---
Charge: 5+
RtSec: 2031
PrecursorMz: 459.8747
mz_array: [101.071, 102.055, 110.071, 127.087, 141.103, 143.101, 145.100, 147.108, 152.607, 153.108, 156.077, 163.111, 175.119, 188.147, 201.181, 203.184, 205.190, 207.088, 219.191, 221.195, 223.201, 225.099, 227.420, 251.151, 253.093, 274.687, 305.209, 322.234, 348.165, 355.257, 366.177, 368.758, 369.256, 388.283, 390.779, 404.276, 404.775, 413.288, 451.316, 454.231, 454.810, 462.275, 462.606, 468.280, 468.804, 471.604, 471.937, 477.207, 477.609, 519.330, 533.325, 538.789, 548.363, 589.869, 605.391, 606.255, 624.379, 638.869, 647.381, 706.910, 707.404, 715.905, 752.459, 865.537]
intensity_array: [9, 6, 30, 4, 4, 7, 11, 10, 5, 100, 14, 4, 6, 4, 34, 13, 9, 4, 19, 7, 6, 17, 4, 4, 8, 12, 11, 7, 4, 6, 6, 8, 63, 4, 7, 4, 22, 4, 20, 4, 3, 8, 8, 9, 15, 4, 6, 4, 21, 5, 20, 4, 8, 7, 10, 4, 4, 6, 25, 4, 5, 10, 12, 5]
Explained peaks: 451.316 = y1, 548.363 = y2, 274.687 = y2(2+), 605.391 = y3, 752.459 = y4, 865.537 = y5, 369.256 = b1(2+), 404.775 = b2(2+), 468.804 = b3(2+), 533.325 = b4(2+), 589.869 = b5(2+), 647.381 = b6(2+), 715.905 = b7(2+), 477.609 = b7(3+), 638.869 = b6-17(2+), 706.910 = b7-18(2+), 707.404 = b7-17(2+), 225.099 = internal N[Deamidated]H-28, 253.093 = internal N[Deamidated]H, 366.177 = internal IN[Deamidated]H, 101.071 = immonium Q, 102.055 = immonium E, 110.071 = immonium H, 305.209 = tag ion
Likeliest peptide: [iTRAQ8plex]-K[iTRAQ8plex]AQEIN[Deamidated]HLFGPK[iTRAQ8plex], 0.98
Chemical formula: C84[13C]21H171N26[15N]3O27
Precursor mass error: -6.2 ppm
Intensity explained: 48%
Bonds covered: 11 of 11
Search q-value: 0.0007
Taxon: Capra hircus
Measured neutral mass: 2294.337 Da
Order not shown by the fragments: none

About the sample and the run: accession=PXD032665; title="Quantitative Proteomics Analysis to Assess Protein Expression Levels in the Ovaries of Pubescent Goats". The sample derives from Capra hircus. Sample conditions: strain: Anhui white goat; material: ovary; itraq mix: prepubertal and pubertal ovaries. Digestion enzyme: trypsin. Instrument: Q Exactive HF.